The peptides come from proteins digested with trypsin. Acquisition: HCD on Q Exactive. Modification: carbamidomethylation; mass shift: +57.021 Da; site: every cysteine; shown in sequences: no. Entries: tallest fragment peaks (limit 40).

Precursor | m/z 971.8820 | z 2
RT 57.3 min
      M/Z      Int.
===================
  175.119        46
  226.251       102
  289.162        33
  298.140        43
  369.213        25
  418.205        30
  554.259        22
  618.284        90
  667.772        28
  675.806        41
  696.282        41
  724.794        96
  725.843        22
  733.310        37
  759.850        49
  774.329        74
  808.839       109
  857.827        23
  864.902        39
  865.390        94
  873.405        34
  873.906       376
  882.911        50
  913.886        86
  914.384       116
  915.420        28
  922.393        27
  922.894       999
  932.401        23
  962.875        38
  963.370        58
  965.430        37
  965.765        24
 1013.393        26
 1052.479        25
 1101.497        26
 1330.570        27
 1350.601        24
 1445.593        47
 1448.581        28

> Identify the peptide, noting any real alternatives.
DLS(+79.97)VGGPSHS(+79.97)LDAENER
P(correct): 0.98

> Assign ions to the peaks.
175.12 [y1 +R] | 418.21 [y3 +NE] | 618.28 [y5 +AE] | 733.31 [y6 +D] | 1013.39 [y8 +S(+79.97)L] | 667.77 [y11++ +PSH] | 696.28 [y12++ +G] | 1448.58 [y13 +G] | 724.79 [y13++] | 774.33 [y14++ +V] | 857.83 [y15++ +S(+79.97)] | 915.42 [y8-H3PO4] | 1052.48 [y9-H3PO4] | 1350.60 [y13-H3PO4] | 675.81 [y13-H3PO4++] | 808.84 [y15-H3PO4++] | 298.14 [b3-H3PO4] | 922.89 [parent-H3PO4++] | 962.88 [parent-H2O++] | 963.37 [parent-NH3++]